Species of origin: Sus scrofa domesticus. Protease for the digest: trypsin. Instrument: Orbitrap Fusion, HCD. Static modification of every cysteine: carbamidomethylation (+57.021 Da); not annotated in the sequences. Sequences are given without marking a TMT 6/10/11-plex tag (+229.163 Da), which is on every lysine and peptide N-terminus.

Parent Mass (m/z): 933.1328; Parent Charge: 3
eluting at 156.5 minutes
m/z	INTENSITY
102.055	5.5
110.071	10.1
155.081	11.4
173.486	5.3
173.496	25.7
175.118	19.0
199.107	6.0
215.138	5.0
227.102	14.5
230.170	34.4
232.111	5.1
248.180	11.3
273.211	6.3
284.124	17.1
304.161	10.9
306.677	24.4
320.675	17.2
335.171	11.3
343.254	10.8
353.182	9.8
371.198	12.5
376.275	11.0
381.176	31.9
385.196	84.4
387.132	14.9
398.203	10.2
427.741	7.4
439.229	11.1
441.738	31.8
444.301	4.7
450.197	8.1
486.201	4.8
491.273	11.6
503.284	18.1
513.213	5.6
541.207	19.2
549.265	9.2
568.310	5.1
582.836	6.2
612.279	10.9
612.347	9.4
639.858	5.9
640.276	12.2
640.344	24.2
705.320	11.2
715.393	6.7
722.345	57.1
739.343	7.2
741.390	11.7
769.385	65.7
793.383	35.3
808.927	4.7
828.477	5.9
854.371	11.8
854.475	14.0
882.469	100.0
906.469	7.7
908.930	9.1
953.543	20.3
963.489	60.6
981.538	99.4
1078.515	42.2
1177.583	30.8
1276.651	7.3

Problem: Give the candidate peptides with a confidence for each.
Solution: LCHELVPGPECVVDGLAPGETYR (prob. 99%)

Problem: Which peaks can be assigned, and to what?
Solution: {"882.47": "b5", "981.54": "b6", "385.20": "b4^2+", "769.39": "b4", "963.49": "y9", "722.35": "y6", "1078.52": "y10", "793.38": "y7", "230.17": "tag ion", "381.18": "int. PGPE", "441.74": "b5^2+", "1177.58": "y11", "640.34": "b3", "953.54": "a6", "541.21": "int. PGPEC", "175.12": "y1", "503.28": "b2", "320.68": "b3^2+", "284.12": "int. GPE", "387.13": "int. PEC", "227.10": "int. PE", "854.48": "a5", "640.28": "int. PGPECV", "741.39": "a4", "491.27": "b6^2+", "155.08": "int. PG", "705.32": "y6-NH3", "439.23": "y3", "343.25": "b1", "110.07": "imm H", "612.35": "a3", "908.93": "y17^2+", "906.47": "y8", "1276.65": "y12", "199.11": "int. PE-CO", "102.06": "imm E", "568.31": "b8^2+", "486.20": "int. PECV"}

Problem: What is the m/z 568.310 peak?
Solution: Peak m/z 568.310 -> b8^2+: the first 8 residues (LCHELVPG), charge 2+.

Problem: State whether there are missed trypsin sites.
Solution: Zero missed sites.